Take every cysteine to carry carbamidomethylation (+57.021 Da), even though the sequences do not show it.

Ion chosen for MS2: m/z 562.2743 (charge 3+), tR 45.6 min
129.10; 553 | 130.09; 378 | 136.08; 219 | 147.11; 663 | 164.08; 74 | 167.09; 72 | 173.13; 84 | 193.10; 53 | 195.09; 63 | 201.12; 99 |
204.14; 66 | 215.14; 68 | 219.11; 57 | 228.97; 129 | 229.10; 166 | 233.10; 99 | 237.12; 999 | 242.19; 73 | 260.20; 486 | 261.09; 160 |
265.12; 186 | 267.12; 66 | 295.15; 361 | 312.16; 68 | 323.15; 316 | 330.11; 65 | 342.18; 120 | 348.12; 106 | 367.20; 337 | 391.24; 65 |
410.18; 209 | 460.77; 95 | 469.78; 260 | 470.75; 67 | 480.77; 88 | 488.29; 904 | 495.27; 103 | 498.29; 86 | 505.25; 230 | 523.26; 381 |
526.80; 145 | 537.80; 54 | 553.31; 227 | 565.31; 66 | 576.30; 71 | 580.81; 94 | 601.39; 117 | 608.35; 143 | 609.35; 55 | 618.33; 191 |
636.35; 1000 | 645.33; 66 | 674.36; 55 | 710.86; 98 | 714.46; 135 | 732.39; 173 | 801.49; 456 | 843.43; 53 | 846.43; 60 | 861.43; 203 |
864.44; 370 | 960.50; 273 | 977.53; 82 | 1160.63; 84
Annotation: 147.11 is y_1 +K, 204.14 is y_2 +G, 167.09 is y_3^2+ +E, 576.30 is y_5 +KD, 732.39 is y_7 +GV, 861.43 is y_8 +E, 960.50 is y_9 +V, 1160.63 is y_11 +SI, 580.81 is y_11^2+, 645.33 is y_12^2+ +E, 710.86 is y_13^2+ +M, 265.12 is b_2 +TY, 129.10 is y_1-H2O, 130.09 is y_1-NH3, 843.43 is y_8-H2O, 237.12 is a_2, 330.11 is internal MES-H2O, 348.12 is internal MES, 136.08 is imm(Y)
Suggested sequence: TYMESIVEGVKDEGK - very strong
Mods: none
Theoretical neutral mass: 1683.8026 Da
Mass error: -0.9 ppm
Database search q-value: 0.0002
Observed mass: 1683.801 Da
Residues the ladder does not order: T1-Y2, S5-I6, G9-V10, K11-D12

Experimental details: Conditions of this sample: organism: Metallosphaera javensis and Candidatus Micrarchaeota ARM-1; material: whole cells; treatment: co-culture with symbiont ARM-1. Digestion protease: trypsin. Fragmentation was carried out by HCD, with Orbitrap Exploris 480 as the instrument.